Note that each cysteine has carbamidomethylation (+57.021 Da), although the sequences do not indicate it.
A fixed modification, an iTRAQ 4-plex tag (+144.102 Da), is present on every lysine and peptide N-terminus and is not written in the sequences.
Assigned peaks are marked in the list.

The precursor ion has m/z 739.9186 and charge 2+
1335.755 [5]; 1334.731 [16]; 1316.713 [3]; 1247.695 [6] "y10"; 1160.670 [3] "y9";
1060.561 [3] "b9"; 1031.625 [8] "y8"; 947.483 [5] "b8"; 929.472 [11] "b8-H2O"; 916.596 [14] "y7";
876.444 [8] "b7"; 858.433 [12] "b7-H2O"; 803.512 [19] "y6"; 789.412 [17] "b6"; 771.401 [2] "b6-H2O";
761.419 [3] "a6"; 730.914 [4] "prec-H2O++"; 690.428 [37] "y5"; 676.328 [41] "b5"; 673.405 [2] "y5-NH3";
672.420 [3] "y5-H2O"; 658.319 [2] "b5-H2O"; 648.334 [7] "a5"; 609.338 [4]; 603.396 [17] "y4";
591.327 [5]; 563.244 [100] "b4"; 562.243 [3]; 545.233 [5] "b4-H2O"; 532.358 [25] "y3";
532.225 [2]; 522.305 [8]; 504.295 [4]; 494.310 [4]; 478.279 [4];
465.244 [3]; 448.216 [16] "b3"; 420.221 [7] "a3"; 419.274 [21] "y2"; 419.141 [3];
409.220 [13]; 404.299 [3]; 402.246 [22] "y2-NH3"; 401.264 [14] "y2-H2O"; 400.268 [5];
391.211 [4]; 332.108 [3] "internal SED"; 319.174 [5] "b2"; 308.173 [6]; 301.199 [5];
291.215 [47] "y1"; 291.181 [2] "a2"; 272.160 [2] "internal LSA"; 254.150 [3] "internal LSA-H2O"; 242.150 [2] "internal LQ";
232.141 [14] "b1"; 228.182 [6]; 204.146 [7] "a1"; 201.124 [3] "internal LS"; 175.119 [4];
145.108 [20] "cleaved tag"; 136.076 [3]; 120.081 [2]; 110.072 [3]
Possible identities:
1) SSEDLLSALQK: very strong
PTMs: only the fixed ones; Elemental formula: C58[13C]6H111N15[15N]2O22; Calculated monoisotopic mass: 1477.8232 Da; Matched intensity: 82%; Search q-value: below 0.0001; Residues the ladder does not order: none

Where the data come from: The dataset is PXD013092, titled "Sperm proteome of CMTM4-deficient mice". The sample derives from Mus musculus. Sample details: material: sperm; itraq mix: Cmtm4 knockout and wild type. Proteins were subjected to digestion with trypsin. Run on Q Exactive.